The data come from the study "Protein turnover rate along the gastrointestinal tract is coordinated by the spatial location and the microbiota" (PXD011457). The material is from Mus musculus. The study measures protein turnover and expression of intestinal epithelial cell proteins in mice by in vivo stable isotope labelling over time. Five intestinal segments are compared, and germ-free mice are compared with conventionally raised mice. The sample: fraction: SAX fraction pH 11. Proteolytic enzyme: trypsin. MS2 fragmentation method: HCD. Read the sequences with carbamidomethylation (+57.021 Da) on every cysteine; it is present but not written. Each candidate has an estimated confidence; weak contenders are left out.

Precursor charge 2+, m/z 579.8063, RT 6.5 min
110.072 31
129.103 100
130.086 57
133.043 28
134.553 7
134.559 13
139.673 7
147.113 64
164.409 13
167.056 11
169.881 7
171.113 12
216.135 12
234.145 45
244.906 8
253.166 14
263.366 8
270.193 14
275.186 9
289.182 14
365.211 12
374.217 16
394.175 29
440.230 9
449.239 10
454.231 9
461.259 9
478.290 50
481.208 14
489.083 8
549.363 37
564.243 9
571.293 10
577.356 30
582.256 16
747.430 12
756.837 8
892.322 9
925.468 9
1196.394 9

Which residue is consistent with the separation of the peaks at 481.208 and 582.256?
Taking the difference yields 101.048, in agreement with threonine (T), residue mass 101.048.

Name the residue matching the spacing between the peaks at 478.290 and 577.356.
The two peaks differ by 99.066; this matches valine (V), residue mass 99.068.

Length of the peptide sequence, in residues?
A total of 10 residues.

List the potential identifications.
* IRAHVTSCSK (prob. 0.99)

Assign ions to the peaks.
Imm-H = 110.07, y1-H2O = 129.10, y1-NH3 = 130.09, Imm-C(cam) = 133.04, y1 = 147.11, y2-H2O = 216.14, y2 = 234.15, b2-NH3 = 253.17, b2 = 270.19, b5++ = 289.18, b7-H2O++ = 374.22, y3 = 394.18, b8-H2O++ = 454.23, b4-NH3 = 461.26, b4 = 478.29, y4 = 481.21, a5 = 549.36, y5-H2O = 564.24, prec-NH3++ = 571.29, b5 = 577.36, y5 = 582.26, b7-H2O = 747.43, b8 = 925.47

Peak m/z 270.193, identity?
m/z: 270.193 | Ion: b2 | Description: the first 2 residues (IR), charge 1+

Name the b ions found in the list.
b2, b4, b5 and b8.